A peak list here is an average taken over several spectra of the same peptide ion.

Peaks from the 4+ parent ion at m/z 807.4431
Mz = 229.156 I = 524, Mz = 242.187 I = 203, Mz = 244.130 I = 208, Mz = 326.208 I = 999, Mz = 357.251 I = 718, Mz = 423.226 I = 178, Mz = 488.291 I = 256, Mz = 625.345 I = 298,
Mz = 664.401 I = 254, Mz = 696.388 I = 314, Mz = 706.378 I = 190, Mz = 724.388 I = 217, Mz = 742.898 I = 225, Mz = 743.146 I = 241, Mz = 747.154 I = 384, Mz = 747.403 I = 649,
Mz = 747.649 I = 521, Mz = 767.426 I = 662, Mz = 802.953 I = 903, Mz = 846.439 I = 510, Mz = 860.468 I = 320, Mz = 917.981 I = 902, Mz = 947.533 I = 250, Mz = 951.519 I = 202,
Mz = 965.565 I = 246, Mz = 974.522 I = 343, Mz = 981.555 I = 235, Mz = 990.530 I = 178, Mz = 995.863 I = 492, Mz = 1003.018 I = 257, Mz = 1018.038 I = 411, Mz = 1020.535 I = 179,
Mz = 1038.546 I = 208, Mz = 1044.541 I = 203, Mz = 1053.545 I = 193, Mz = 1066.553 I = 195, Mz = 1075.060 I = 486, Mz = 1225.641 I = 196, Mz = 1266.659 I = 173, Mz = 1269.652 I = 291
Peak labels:
357.251	y3 +PLK
488.291	y4 +M
625.345	y5 +H
696.388	y6 +A
767.426	y7 +A
981.555	y9 +TI
802.953	y15++
917.981	y17++ +DD
974.522	y18++ +I
1018.038	y19++ +S
1075.060	y20++ +N
1225.641	y23++ +TSL
995.863	y28+++
747.154	y28++++
242.187	b2 +KI
664.401	b6
965.565	b9 +LTS
860.468	b16++
1066.553	y20-NH3++
423.226	int(PPEV)
747.403	y28++++ isotope
747.649	y28++++ 2nd isotope
Proposed sequence: KIPPEVLTSLNSIDDPARLADTIAAHMPLK, 0.99
Modified residues: none; Formula: C143H240N38O44S; Matched intensity: 64%; Protein: Lon protease (lon, P0A9M0); Location: 147-176; Organism: Escherichia coli; Residues whose order the peaks leave open: K1-I2, P3-V6, T8-S9, A17-D21, T22-I23, P28-K30

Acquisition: In terms of species, the sample is from Escherichia coli. Method used for fragmentation: HCD.